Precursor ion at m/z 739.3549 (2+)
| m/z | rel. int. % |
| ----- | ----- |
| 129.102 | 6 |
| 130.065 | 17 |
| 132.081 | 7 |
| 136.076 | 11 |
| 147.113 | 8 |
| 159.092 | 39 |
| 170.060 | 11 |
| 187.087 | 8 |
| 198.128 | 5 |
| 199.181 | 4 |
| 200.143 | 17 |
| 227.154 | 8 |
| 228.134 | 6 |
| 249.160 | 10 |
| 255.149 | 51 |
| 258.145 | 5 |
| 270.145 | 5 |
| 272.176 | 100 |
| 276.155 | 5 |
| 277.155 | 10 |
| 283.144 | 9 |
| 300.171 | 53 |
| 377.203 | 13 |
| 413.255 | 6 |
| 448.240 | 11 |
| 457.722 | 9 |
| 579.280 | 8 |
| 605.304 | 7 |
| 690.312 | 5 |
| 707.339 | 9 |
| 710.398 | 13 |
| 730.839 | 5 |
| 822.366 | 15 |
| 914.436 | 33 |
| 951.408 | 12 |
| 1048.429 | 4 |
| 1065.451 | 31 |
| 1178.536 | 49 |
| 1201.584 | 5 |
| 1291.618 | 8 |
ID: WLLNEDQMATEK
Estimated probability: 99%
Modifications: none | Chemical formula: C64H100N16O22S | Calculated monoisotopic mass: 1476.6919 Da | Protein: Transaldolase (PLOB_00024972, A0ABN8MVQ3) | Organism: Porites lobata
Marked peaks: 147.113 is y1 | 276.155 is y2 | 377.203 is y3 | 448.240 is y4 | 579.280 is y5 | 707.339 is y6 | 822.366 is y7 | 951.408 is y8 | 1065.451 is y9 | 1178.536 is y10 | 1291.618 is y11 | 300.171 is b2 | 413.255 is b3 | 129.102 is y1-H2O | 258.145 is y2-H2O | 690.312 is y6-NH3 | 1048.429 is y9-NH3 | 272.176 is a2 | 730.839 is precursor-NH3 2+ | 228.134 is int(LN) | 159.092 is Imm-W

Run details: Source species: Porites lobata. Experimental condition: material: coral fragment; extract: host S9 post-mitochondrial protein fraction, tryptic digest. Peptides were generated by digestion with trypsin. Spectra were recorded on Q Exactive using HCD fragmentation.